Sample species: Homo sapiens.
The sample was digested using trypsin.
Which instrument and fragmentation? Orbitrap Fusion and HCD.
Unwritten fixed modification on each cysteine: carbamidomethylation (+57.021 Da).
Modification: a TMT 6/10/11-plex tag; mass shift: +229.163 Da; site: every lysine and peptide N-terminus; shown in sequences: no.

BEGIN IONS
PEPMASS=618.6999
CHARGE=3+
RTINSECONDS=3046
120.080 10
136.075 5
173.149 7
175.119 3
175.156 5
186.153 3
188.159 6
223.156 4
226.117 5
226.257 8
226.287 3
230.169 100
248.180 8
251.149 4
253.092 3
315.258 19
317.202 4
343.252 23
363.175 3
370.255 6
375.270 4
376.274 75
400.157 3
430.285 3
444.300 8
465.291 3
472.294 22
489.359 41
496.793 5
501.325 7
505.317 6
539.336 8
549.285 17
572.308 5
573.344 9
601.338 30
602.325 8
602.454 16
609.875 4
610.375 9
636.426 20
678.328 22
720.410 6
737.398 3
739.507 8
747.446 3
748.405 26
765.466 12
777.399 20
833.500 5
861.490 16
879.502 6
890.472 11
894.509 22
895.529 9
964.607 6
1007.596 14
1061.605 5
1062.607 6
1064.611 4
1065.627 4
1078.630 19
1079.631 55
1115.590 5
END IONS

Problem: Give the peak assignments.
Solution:
  120.080 Imm-F
  230.169 intact tag
  363.175 PQH internal
  370.255 y4^2
  376.274 y1
  489.359 y2
  549.285 b3
  602.454 y3
  678.328 b4
  739.507 y4
  777.399 b5
  890.472 b6
  964.607 y6
  1115.590 b8

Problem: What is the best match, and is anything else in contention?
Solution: GFN[+0.9840]EVIPQHLLK (95%)

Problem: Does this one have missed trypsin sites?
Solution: None were missed.

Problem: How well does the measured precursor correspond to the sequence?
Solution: Error -2.0 ppm vs. calculated m/z 618.7012.